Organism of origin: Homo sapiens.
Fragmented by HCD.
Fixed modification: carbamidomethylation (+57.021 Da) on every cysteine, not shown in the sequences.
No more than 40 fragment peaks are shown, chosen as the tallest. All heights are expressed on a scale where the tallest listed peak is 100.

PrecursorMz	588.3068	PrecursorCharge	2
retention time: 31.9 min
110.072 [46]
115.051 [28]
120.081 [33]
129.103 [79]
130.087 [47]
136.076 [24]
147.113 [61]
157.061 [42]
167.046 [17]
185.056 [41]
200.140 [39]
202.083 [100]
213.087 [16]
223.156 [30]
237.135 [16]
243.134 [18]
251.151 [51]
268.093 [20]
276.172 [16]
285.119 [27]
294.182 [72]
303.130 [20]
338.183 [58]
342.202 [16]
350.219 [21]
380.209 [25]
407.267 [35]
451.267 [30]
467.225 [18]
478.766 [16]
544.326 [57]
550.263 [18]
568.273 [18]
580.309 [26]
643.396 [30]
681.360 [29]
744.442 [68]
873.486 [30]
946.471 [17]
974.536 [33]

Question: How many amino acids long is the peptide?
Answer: Residues: 10.

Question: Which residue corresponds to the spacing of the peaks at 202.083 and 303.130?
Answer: The two peaks differ by 101.047; this matches threonine (T), residue mass 101.048.

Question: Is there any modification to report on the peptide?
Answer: Negative.

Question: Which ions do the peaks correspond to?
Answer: 110.07 imm. H; 120.08 imm. F; 129.10 y1-H2O; 130.09 y1-NH3; 147.11 y1; 185.06 b2-NH3; 202.08 b2; 223.16 internal-HI-CO; 237.14 internal-VH; 251.15 internal-HI; 276.17 y2-H2O; 285.12 b3-H2O; 294.18 y2; 303.13 b3; 338.18 internal-TVH; 350.22 internal-VHI; 407.27 y3; 451.27 internal-TVHI; 467.23 internal-ETVH; 478.77 y8-H2O++; 544.33 y4; 643.40 y5; 744.44 y6; 873.49 y7; 974.54 y8

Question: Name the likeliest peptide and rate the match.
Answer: SNTETVHIFK
Confidence: 0.99

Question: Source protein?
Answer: WD repeat domain phosphoinositide-interacting protein 2 (WIPI2, Q9Y4P8), residues 267 to 276 (other genes whose proteins hold it: 1).

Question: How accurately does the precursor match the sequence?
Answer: The m/z should be 588.3064 in theory, so the error is +0.7 ppm.